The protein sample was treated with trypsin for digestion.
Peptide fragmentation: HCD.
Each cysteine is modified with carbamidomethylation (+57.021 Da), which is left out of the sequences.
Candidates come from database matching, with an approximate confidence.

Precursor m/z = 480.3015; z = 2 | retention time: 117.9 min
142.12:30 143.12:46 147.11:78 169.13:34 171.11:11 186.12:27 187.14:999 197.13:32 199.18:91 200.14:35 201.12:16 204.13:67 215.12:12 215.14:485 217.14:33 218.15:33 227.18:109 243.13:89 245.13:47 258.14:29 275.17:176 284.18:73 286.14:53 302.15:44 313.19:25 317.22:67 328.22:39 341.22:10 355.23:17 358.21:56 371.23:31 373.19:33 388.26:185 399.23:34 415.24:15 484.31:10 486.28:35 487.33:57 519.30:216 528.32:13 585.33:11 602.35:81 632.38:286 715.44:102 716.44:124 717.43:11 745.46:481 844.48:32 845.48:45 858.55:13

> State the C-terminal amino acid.
Residue: lysine (K).

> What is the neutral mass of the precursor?
Multiplying (m/z − 1.00728) by 2 gives a neutral mass of 958.588 Da.

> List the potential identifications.
TLLLMLGAK
Est. probability: 99%

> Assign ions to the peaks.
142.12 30 unknown
143.12 46 LG-CO internal
147.11 78 y1
169.13 34 unknown
171.11 11 LG internal
186.12 27 unknown
187.14 999 a2
197.13 32 b2-H2O
199.18 91 LL-CO internal
200.14 35 y2-H2O
201.12 16 y2-NH3
204.13 67 unknown
215.12 12 unknown
215.14 485 b2
217.14 33 LM-CO internal
218.15 33 y2
227.18 109 LL internal
243.13 89 unknown
245.13 47 LM internal
258.14 29 y3-NH3
275.17 176 y3
284.18 73 unknown
286.14 53 unknown
302.15 44 MLG internal
313.19 25 unknown
317.22 67 unknown
328.22 39 b3
341.22 10 unknown
355.23 17 unknown
358.21 56 LLM internal
371.23 31 y4-NH3
373.19 33 MLGA internal
388.26 185 y4
399.23 34 unknown
415.24 15 LMLG internal
484.31 10 unknown
486.28 35 unknown
487.33 57 unknown
519.30 216 y5
528.32 13 unknown
585.33 11 unknown
602.35 81 unknown
632.38 286 y6
715.44 102 unknown
716.44 124 unknown
717.43 11 unknown
745.46 481 y7
844.48 32 unknown
845.48 45 unknown
858.55 13 y8
Probably co-isolated: LELDGILGK, 2+, precursor 479.28. Ions: y2 204.13, b2 243.13, y3 317.22, y5 487.33, y6 602.35, y7 715.44, y8 844.48